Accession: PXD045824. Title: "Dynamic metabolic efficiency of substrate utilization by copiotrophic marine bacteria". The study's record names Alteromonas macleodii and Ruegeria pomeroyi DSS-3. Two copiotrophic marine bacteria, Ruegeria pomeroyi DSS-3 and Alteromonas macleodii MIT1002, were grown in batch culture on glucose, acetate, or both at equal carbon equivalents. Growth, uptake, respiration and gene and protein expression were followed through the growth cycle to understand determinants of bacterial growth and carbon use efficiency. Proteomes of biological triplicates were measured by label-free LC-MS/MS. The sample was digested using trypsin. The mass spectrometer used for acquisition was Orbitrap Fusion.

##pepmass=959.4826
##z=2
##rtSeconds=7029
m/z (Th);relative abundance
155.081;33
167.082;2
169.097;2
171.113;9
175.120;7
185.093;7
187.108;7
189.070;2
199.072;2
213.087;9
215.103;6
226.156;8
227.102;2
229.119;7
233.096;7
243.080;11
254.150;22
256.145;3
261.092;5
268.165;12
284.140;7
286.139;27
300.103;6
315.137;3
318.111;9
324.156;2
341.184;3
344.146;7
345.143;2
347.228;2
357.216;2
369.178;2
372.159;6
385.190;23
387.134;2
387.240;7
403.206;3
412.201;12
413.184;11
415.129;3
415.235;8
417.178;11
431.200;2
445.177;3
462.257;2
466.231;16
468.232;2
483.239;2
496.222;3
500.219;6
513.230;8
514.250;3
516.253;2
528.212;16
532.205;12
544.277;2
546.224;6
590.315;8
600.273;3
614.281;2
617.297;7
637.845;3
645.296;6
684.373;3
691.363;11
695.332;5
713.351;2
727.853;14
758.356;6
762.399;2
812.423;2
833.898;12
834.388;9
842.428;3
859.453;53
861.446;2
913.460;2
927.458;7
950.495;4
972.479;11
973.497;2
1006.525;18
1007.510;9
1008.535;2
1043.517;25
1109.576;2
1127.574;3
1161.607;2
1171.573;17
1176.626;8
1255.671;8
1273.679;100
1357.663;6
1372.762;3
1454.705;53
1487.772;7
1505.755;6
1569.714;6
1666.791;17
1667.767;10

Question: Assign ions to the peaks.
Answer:
ion	m/z
y3+	347.228
y4+	462.257
y6+	590.315
y7+	691.363
y8+	762.399
y9+	859.453
y10+	1006.525
y12+	1176.626
y13+	1273.679
y14+	1372.762
y15+	1487.772
b2+	261.092
b3+	318.111
b4+	431.200
b5+	546.224
b6+	645.296
y9-NH3+	842.428
y13-H2O+	1255.671
b2-H2O+	243.080
b3-H2O+	300.103
b4-H2O+	413.184
b5-H2O+	528.212
a2+	233.096
a6+	617.297
p-H2O++	950.495
int(VPG)	254.150
int(PGL)	268.165
int(GID)	286.139
int(TGAD)	345.143
int(DVPG)	369.178
int(PGLF)	415.235
int(MGID)	417.178
int(PATGAD)	513.230

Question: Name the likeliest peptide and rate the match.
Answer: {"EMGIDVPGLFPATGADTVK": "99%"}

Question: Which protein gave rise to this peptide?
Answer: Branched-chain amino acid ABC transporter, periplasmic branched-chain amino acid binding protein (SPO1830, Q5LSD8, Ruegeria pomeroyi), residues 292 to 310.

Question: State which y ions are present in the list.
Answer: y3, y4, y6, y7, y8, y9, y10, y12, y13, y14 and y15.

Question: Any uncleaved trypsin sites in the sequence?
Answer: No.